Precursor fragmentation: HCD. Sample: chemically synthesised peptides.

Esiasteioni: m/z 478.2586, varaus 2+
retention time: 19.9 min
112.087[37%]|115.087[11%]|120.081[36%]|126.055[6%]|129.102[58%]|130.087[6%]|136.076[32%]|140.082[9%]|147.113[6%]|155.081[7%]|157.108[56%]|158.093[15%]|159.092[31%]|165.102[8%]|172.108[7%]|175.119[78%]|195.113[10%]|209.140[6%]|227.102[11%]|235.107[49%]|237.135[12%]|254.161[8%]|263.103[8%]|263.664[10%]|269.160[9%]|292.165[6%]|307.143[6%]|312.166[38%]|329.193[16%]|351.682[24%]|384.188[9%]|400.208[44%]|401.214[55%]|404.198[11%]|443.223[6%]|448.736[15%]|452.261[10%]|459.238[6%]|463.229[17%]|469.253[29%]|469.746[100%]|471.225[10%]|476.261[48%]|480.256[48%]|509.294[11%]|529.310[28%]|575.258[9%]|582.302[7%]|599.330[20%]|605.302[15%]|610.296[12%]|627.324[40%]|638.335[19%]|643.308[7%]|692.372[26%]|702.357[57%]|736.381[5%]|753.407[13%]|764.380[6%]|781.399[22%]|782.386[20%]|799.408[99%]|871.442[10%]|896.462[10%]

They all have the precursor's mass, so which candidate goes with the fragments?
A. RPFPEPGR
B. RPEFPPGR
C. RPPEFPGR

C fits best. For the b and y ions, the match counts are 9 for A, 9 for B and 12 for C.

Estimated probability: 99%
Annotation: 469.746 -> parent-NH3^2; 799.408 -> y7; 175.119 -> y1; 702.357 -> y6; 157.108 -> y1-H2O; 476.261 -> y4; 480.256 -> b4; 400.208 -> y7^2; 627.324 -> b5; 312.166 -> y3-NH3; 112.087 -> immonium R-NH3; 120.081 -> immonium F; 469.253 -> parent-H2O^2; 351.682 -> y6^2; 781.399 -> b7; 599.330 -> a5; 782.386 -> y7-NH3; 463.229 -> b4-NH3; 329.193 -> y3; 158.093 -> y1-NH3; 605.302 -> y5; 753.407 -> a7; 610.296 -> b5-NH3; 237.135 -> b2-NH3; 227.102 -> PE internal; 452.261 -> a4; 195.113 -> PP internal; 471.225 -> PPEF internal; 254.161 -> b2; 155.081 -> PG internal; 459.238 -> y4-NH3